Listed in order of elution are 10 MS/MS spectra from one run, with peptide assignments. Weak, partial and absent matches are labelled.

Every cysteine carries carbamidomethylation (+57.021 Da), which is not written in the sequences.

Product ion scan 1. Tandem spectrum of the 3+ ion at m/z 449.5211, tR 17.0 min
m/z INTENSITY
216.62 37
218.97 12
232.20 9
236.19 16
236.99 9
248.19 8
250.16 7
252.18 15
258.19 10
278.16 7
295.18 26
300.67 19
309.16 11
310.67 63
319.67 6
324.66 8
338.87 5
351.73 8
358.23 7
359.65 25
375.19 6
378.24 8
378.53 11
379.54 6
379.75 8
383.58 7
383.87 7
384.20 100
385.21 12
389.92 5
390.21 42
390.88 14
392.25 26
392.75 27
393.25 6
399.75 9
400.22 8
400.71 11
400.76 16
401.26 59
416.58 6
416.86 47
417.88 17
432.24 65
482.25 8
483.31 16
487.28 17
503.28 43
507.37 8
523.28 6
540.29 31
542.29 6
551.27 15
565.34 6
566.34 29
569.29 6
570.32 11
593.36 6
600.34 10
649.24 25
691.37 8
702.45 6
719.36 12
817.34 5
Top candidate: SR[+6.0201]S[+79.9663]YS[+79.9663]PAHNR[+6.0201]
Conf.: 0.75
Could also be: S[+79.9663]R[+6.0201]SYS[+79.9663]PAHNR[+6.0201], 0.20
Source protein: Thyroid hormone receptor-associated protein 3 (THRAP3, Q9Y2W1)
Residues: 51-60
Peak identities (best match): y3 (432.24) | p-98^3 (416.86) | y4 (503.28) | y3^2 (216.62) | y2 (295.18) | b5-98 (649.24) | y5^2 (300.67) | y5 (600.34) | b4-98 (482.25) | b2 (250.16) | y2-17 (278.16) | b7-98 (817.34)

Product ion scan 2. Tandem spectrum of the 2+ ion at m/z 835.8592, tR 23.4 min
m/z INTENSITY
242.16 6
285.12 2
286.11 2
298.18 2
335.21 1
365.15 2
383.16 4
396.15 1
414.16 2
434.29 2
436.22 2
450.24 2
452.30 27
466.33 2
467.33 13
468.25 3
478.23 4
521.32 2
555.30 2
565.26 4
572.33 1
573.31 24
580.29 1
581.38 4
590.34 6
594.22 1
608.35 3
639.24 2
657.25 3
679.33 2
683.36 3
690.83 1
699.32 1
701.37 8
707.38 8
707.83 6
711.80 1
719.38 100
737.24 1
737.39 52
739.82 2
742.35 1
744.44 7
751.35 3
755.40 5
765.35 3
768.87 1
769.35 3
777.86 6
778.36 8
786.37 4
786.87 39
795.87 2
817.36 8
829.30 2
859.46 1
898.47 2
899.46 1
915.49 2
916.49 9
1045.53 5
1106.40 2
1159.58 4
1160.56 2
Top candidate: ASGS[+79.9663]ENEGDYNPGR[+6.0201]K[+4.0251]
Conf.: 0.99
Source protein: DNA topoisomerase 2-beta (TOP2B, Q02880)
Residues: 1549-1563
Order not shown by the fragments: A1-E5, P12-K15
Peak identities: p-98^2 (786.87) | y4 (467.33) | y8 (916.49) | y6 (744.44) | y13-98^2 (707.83) | y9 (1045.53) | y10 (1159.58) | y5 (581.38) | b7-98 (657.25) | y14-98^2 (751.35) | y8-17^2 (450.24) | b11-98 (1106.40) | b9-98 (829.30) | b5-98 (414.16) | y12-98^2 (679.33) | y8-18 (898.47) | b4-98 (285.12) | b14-98^2 (711.80) | y7 (859.46) | y10^2 (580.29) | y8-17 (899.46)

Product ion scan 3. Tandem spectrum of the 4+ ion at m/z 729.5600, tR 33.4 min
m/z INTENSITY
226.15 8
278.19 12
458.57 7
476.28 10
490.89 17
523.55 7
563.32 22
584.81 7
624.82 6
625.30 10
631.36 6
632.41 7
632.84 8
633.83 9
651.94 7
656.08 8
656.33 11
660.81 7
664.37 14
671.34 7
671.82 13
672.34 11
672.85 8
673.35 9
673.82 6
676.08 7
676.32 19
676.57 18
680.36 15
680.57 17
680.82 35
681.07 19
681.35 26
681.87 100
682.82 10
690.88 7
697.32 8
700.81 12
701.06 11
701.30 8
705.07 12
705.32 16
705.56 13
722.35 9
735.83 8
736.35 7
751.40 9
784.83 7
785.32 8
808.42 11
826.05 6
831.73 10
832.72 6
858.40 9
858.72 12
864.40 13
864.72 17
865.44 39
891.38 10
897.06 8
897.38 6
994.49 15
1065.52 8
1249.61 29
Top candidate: KPS[+79.9663]GGSSRGNS[+79.9663]RPGT[+79.9663]PSAEGGSTSSTLR
Conf.: 0.15
Could also be: KPS[+79.9663]GGSS[+79.9663]RGNSRPGT[+79.9663]PSAEGGSTSSTLR, 0.15; KPS[+79.9663]GGS[+79.9663]SRGNSRPGT[+79.9663]PSAEGGSTSSTLR, 0.15; KPSGGS[+79.9663]SRGNS[+79.9663]RPGT[+79.9663]PSAEGGSTSSTLR, 0.10
Peak identities (best match): y9 (865.44) | y13 (1249.61) | y5 (563.32) | p-98^4 isotope (705.32) | y10 (994.49) | y6 (664.37) | p-98^4 2nd isotope (705.56) | p-98^4 (705.07) | y8 (808.42) | y13^2 (625.30) | y4 (476.28) | y7 (751.40) | b2 (226.15) | y11 (1065.52) | b15-98^2 (784.83)

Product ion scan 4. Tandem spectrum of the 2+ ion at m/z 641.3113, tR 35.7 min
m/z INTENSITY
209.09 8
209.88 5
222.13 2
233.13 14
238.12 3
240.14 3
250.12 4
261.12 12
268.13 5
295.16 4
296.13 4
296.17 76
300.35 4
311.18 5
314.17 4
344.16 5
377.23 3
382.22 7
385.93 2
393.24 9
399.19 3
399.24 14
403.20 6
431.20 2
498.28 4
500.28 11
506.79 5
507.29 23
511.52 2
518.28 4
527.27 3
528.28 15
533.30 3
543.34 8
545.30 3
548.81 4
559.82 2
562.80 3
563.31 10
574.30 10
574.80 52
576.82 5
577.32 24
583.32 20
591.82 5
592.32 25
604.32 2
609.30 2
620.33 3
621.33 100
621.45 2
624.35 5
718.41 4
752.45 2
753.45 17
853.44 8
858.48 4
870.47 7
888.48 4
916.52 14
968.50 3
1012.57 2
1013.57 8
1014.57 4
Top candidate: ST[+79.9663]PYK[+4.0251]PIDDR[+6.0201]
Conf.: 0.85
Could also be: S[+79.9663]TPYK[+4.0251]PIDDR[+6.0201], 0.10
Source protein: ATPase family gene 2 protein homolog A (AFG2A, Q8NB90)
Residues: 250-259
Order not shown by the fragments: S1-T2, P6-D8, D9-R10
Peak identities (best match): y5 (621.33) | y2 (296.17) | p-98^2 (592.32) | y8^2 (507.29) | y6 (753.45) | internal-PY-28 (233.13) | y7 (916.52) | internal-PY (261.12) | b5-98 (563.31) | internal-PYK[+4.0251] (393.24) | y8 (1013.57) | b3-98 (268.13) | y9-98^2 (548.81) | b8-98 (888.48) | internal-PYK[+4.0251]PID (718.41) | y8-18^2 (498.28) | y6^2 (377.23) | b4-98 (431.20)

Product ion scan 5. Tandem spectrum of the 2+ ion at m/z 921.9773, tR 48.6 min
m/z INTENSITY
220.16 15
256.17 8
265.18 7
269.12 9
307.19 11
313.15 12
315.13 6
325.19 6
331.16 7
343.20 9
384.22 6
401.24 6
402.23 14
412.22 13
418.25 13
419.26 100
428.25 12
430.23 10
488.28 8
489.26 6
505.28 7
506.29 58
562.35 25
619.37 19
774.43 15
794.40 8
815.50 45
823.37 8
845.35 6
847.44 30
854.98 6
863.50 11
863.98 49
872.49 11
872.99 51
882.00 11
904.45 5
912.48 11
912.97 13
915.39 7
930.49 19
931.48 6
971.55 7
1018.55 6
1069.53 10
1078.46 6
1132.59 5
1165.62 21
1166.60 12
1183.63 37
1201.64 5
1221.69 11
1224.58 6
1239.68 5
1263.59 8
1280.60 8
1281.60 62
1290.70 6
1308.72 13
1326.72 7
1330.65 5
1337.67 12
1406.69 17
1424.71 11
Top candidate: VGVSSK[+4.0251]PDSS[+79.9663]PVLSPGNK[+4.0251]
Conf.: 0.75
Could also be: VGVSSK[+4.0251]PDS[+79.9663]SPVLSPGNK[+4.0251], 0.25
Source protein: Misshapen-like kinase 1 (MINK1, Q8N4C8)
Residues: 769-786
Peak identities (best match): y4 (419.26) | y12 (1281.60) | y5 (506.29) | p-98^2 (872.99) | y8 (815.50) | y12-98 (1183.63) | b6 (562.35) | y6 (619.37) | b10-98 (930.49) | b14-18 (1406.69) | internal-SK[+4.0251] (220.16) | b8 (774.43) | y4-17 (402.23) | p-18^2 (912.97) | b5-18 (412.22) | b13 (1337.67) | internal-SSK[+4.0251] (307.19) | b14 (1424.71) | b5 (430.23) | y10 (1069.53) | b4 (343.20) | internal-PGN (269.12) | y15^2 (794.40) | y12-18 (1263.59) | b3 (256.17) | y5-18 (488.28) | b14-98 (1326.72) | internal-GVSS (331.16) | y10-98 (971.55) | y2 (265.18) | b4-18 (325.19) | y4-18 (401.24) | b12 (1224.58) | y5-17 (489.26)

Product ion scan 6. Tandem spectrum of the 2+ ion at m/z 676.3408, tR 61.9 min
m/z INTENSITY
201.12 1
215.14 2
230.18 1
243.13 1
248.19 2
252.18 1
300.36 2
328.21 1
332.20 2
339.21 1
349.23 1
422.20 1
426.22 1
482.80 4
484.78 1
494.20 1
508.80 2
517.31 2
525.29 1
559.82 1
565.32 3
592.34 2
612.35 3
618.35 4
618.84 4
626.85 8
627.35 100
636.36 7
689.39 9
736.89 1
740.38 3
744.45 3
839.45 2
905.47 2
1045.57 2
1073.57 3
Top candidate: YGS[+79.9663]LR[+6.0201]PGWPAR[+6.0201]
Conf.: 0.35
Peak identities: p-98^2 (627.35) | y6 (689.39) | y8^2 (482.80) | b10-98 (1073.57) | b5-98 (565.32) | b8-98 (905.47) | y3-17 (332.20) | y5 (592.34) | y9-98^2 (517.31) | y3 (349.23) | y2 (252.18)

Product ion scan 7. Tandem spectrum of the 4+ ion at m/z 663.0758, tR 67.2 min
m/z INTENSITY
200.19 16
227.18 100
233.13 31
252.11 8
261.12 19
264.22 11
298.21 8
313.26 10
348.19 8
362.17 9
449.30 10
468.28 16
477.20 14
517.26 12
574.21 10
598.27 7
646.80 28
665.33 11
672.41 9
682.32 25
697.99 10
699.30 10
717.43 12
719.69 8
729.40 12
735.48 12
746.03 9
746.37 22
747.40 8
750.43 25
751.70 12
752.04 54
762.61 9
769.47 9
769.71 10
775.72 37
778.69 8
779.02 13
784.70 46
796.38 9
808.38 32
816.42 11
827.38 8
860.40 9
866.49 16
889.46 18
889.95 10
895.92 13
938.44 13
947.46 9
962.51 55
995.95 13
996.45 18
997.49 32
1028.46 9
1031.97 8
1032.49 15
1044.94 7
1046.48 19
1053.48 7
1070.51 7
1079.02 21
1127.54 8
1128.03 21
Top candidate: ILAPYTDFHYR[+6.0201]HS[+79.9663]PDTAEGQLK[+4.0251]
Conf.: 0.99
Source protein: Rapamycin-insensitive companion of mTOR (RICTOR, Q6R327)
Residues: 253-274
Order not shown by the fragments: P4-Y5, F8-H9, Y10-S13, P14-D15, T16-E18, G19-Q20, L21-K22
Peak identities: b2 (227.18) | y9 (962.51) | y19^3 (784.70) | y20^3 (808.38) | y17-98^2 (997.49) | internal-PY-28 (233.13) | y7 (750.43) | y18-98^2 (1079.02) | internal-PY (261.12) | y17^2 (1046.48) | y15-98^2 (889.46) | y16^2 isotope (996.45) | internal-PYTD (477.20) | y15^2 (938.44) | y16^2 (995.95) | y2 (264.22) | y17^3 (697.99) | y4 (449.30) | y13^2 (796.38) | internal-PYT (362.17) | b3 (298.21) | y13-98^2 (747.40) | y19-98^2 (1127.54)

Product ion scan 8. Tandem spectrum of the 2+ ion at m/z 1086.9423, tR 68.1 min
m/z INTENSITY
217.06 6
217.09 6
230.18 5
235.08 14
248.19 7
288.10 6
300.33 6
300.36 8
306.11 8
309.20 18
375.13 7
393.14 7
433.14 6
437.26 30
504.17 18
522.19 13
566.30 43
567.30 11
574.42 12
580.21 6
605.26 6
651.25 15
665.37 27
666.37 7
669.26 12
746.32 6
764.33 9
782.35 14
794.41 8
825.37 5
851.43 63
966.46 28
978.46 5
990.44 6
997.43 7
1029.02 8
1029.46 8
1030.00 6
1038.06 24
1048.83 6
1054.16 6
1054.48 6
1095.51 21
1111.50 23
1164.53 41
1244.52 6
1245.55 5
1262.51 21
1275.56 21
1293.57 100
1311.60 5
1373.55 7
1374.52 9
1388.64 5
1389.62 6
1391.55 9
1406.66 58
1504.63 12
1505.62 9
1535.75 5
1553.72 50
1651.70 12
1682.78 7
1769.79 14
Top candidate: ASM[+15.9949]SEFLES[+79.9663]EDGEVEQQR[+6.0201]
Conf.: 0.99
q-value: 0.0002
Source protein: Polycomb protein SUZ12 (SUZ12, Q15022)
Residues: 538-555
Order not shown by the fragments: A1-M3, Q17-R18
Peak identities: y11-98 (1293.57) | y7 (851.43) | y12-98 (1406.66) | y13-98 (1553.72) | y4 (566.30) | y10-98 (1164.53) | y3 (437.26) | y8 (966.46) | y5 (665.37) | y10 (1262.51) | y9 (1095.51) | y2 (309.20) | b5-18 (504.17) | b6-18 (651.25) | internal-SM[+15.9949] (235.08) | y15-98 (1769.79) | b7 (782.35) | b5 (522.19) | y12 (1504.63) | y13 (1651.70) | b6 (669.26) | b7-18 (764.33) | y11-17 (1374.52) | y11 (1391.55) | y6 (794.41) | b3 (306.11) | y11-18 (1373.55) | b4 (393.14) | b4-18 (375.13) | y14-98 (1682.78) | b3-18 (288.10) | internal-SM[+15.9949]-18 (217.06) | b6-64 (605.26) | internal-SE (217.09)

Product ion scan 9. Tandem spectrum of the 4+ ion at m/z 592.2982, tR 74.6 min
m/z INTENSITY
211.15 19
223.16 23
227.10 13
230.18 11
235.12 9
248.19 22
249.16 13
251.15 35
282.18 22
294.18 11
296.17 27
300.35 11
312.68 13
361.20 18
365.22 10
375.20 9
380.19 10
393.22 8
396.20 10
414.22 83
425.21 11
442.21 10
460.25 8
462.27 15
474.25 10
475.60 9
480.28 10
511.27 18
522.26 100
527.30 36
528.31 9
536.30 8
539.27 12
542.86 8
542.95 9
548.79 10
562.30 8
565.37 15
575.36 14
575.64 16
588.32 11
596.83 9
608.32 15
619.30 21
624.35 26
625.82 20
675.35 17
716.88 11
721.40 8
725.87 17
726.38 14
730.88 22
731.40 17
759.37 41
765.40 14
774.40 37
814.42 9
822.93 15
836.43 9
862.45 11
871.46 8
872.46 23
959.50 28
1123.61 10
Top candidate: LYHLPPPTVGPHSIAS[+79.9663]PPEDR[+6.0201]
Conf.: 0.99
Source protein: Neuron navigator 1 (NAV1, Q8NEY1)
Residues: 1811-1831
Order not shown by the fragments: L1-H3, P7-T8, V9-P17, D20-R21
Peak identities: y4 (522.26) | b3 (414.22) | y7-98 (759.37) | y15-98^2 (774.40) | b4 (527.30) | internal-HL (251.15) | y9-98 (959.50) | y2 (296.17) | b5 (624.35) | internal-HL-28 (223.16) | y8-98 (872.46) | y12-98^2 (625.82) | internal-LP (211.15) | b6^2 (361.20) | internal-YHLP (511.27) | y13-98^2 (675.35) | y14-98^2 (725.87) | y16-98^2 (822.93) | internal-PE (227.10) | a2 (249.16) | b5^2 (312.68) | y3 (425.21) | y7-98^2 (380.19) | b3-18 (396.20) | internal-PH (235.12) | y17-98^2 (871.46) | b6 (721.40) | b8^2 (460.25)

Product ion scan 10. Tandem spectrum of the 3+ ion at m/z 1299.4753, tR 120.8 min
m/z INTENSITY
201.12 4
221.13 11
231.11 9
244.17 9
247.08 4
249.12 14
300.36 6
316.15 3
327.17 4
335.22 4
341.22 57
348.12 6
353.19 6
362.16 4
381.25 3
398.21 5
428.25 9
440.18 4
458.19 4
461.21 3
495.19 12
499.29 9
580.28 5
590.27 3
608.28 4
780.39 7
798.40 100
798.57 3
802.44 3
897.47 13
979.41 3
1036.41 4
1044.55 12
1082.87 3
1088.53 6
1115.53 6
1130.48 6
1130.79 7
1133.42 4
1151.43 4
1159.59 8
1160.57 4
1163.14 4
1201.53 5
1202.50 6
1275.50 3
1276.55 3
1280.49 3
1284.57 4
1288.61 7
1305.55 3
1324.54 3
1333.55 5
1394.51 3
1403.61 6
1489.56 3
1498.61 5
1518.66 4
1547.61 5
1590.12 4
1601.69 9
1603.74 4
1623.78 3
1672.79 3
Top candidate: FTMDLDS[+79.9663]DEDFS[+79.9663]DFDEKT[+79.9663]DDEDFVPSDASPPK
Conf.: 0.75
Peak identities: y8 (798.40) | y3 (341.22) | b2 (249.12) | y9 (897.47) | y10 (1044.55) | b4 (495.19) | a2 (221.13) | y5 (499.29) | b2-18 (231.11) | y2 (244.17) | y15-98 (1601.69) | y4 (428.25) | y8-18 (780.39) | y12 (1288.61) | internal-TMD (348.12) | internal-ASPP (353.19) | y11^2 (580.28) | b10-98 (1151.43) | internal-MD (247.08) | internal-PSDAS (458.19) | y14 (1518.66) | b3-18 (362.16) | b5 (608.28) | b5-18 (590.27) | internal-TMDL (461.21)

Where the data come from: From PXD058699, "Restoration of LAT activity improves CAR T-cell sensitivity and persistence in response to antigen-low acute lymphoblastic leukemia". The origin of the sample is Homo sapiens. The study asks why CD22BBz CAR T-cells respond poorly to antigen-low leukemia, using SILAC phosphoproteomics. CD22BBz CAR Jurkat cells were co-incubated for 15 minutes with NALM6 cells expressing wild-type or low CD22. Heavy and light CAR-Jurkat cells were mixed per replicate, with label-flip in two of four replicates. Sample conditions: strain: Jurkat (CD22BBz CAR clone) co-incubated with NALM6; material: cells; time: 15 min co-incubation; extract: phosphopeptides (TiO2 and Fe-NTA enrichment); fraction: high pH fraction 11. Peptides were produced with trypsin as the protease. Recorded with HCD fragmentation (instrument: Q Exactive HF-X).